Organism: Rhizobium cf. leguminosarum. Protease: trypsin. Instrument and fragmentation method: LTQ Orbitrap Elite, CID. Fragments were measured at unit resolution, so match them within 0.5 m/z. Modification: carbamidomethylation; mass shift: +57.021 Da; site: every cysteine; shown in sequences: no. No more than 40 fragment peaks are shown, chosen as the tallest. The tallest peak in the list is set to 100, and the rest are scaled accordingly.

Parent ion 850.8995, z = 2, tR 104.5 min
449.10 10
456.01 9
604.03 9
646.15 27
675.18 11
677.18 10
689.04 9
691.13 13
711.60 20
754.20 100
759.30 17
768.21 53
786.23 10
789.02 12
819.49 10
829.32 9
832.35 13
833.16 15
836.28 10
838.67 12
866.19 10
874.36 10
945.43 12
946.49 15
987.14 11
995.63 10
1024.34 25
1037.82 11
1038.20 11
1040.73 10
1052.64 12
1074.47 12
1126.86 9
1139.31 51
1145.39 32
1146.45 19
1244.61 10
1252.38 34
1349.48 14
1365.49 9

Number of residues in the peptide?
14 amino acid residues.

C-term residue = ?
F, that is, phenylalanine.

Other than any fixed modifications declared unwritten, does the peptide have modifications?
The answer is no.

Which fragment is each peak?
604.03: y_4; 691.13: y_5 +S; 1024.34: y_8 +GIY; 1139.31: y_9 +D; 1252.38: y_10 +I; 1365.49: y_11 +L; 449.10: b_4; 677.18: b_6 +ID; 1349.48: b_12; 675.18: b_12^2; 768.21: b_13^2 +W; 836.28: y_6-H2O; 829.32: b_8-H2O

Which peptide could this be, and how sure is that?
YTALIDGIYSHDWF
How sure: firm, 99%

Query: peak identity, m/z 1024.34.
At m/z 1024.34 the ion is y_8, which denotes the last 8 residues (GIYSHDWF), charge 1+.